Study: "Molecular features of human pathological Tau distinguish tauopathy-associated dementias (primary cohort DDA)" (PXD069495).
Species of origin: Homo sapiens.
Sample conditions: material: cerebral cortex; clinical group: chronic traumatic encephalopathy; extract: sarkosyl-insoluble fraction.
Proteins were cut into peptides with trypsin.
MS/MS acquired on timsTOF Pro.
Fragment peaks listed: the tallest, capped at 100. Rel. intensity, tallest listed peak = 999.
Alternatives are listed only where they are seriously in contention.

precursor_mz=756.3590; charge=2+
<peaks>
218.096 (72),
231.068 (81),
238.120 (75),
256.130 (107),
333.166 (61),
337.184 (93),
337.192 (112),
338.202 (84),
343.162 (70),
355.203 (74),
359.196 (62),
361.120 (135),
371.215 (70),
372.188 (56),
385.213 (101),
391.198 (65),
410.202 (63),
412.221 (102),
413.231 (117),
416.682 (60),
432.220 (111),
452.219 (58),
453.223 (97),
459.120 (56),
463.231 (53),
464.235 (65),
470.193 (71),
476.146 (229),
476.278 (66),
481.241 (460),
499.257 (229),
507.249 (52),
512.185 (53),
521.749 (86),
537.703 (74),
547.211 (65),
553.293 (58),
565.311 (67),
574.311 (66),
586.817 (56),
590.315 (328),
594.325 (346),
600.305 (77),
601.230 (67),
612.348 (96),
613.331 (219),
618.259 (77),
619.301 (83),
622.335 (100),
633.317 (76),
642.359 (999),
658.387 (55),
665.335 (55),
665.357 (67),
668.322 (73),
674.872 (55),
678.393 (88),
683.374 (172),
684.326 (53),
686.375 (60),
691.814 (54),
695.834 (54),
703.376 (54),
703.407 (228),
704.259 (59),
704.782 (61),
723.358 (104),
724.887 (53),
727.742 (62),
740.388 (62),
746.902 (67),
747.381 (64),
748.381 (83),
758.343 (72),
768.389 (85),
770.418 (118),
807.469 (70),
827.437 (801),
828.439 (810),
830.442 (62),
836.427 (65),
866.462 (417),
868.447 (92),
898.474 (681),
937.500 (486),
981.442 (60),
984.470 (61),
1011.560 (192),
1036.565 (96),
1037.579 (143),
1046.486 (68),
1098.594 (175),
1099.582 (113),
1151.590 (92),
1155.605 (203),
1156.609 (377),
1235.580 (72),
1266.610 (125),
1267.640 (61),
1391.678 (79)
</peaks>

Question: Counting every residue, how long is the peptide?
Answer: Its length is 13 residues.

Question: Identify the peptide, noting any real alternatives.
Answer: C(+71.04)ADDVAYINVETK, firm

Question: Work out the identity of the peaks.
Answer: 218.096 = a2 | 359.196 = y3-18 | 361.120 = b3 | 476.146 = b4 | 476.278 = y4 | 590.315 = y5 | 686.375 = y6-17 | 703.407 = y6 | 866.462 = y7 | 937.500 = y8 | 1036.565 = y9 | 1151.590 = y10 | 1266.610 = y11

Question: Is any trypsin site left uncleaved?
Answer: There are none.

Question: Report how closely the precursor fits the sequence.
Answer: Theoretical m/z 756.3560; mass error +4.0 ppm.